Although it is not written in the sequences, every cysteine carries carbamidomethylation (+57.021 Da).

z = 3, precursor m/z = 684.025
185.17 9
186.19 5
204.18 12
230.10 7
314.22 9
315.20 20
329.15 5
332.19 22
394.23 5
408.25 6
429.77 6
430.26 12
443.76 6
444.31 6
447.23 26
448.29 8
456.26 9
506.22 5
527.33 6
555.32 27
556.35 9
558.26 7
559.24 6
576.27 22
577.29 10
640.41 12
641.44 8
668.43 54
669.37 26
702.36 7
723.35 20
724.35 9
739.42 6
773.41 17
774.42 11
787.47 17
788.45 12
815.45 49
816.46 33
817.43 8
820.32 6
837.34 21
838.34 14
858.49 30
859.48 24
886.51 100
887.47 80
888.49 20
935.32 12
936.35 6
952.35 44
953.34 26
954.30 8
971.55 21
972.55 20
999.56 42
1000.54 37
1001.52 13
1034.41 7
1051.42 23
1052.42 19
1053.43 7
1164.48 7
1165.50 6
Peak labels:
* 204.18 = y2+
* 314.22 = y3-H2O+
* 315.20 = y3-NH3+
* 332.19 = y3+
* 408.25 = b7++
* 430.26 = y4-NH3+
* 443.76 = b8++
* 447.23 = y4+
* 448.29 = y4+ M+1
* 456.26 = b4+
* 527.33 = a5+
* 555.32 = b5+
* 556.35 = b5+ M+1
* 558.26 = y5-H2O+
* 576.27 = y5+
* 577.29 = y5+ M+1
* 668.43 = b6+
* 669.37 = b6+ M+1
* 723.35 = y6+
* 724.35 = y6+ M+1
* 739.42 = y13-H2O++
* 787.47 = a7+
* 815.45 = b7+
* 820.32 = y7-NH3+
* 837.34 = y7+
* 838.34 = y7+ M+1
* 858.49 = a8+
* 886.51 = b8+
* 935.32 = y8-NH3+
* 936.35 = y8-NH3+ M+1
* 952.35 = y8+
* 953.34 = y8+ M+1
* 999.56 = b9+
* 1034.41 = y9-NH3+
* 1051.42 = y9+
* 1052.42 = y9+ M+1
* 1164.48 = y10+
Proposed sequence: LRGEVIFALVDNFEDQGK (very high)
Monoisotopic mass: 2049.0531 Da
Bonds covered: 13 of 17
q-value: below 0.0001
From protein: Carbohydrate-selective porin OprB (Tery_1234, Q116J0)
Protein positions: 232-249
Protein's organism: Trichodesmium erythraeum
Measured neutral mass: 2049.053 Da
Residues whose order the peaks leave open: L1-E4, G17-K18

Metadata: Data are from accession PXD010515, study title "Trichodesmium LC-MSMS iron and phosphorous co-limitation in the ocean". Organism(s): Trichodesmium erythraeum IMS101. Conditions of this sample: strain: IMS101. Digested with trypsin. For these measurements the instrument was Orbitrap Fusion. The fragment scans are low resolution (about ±0.5 m/z).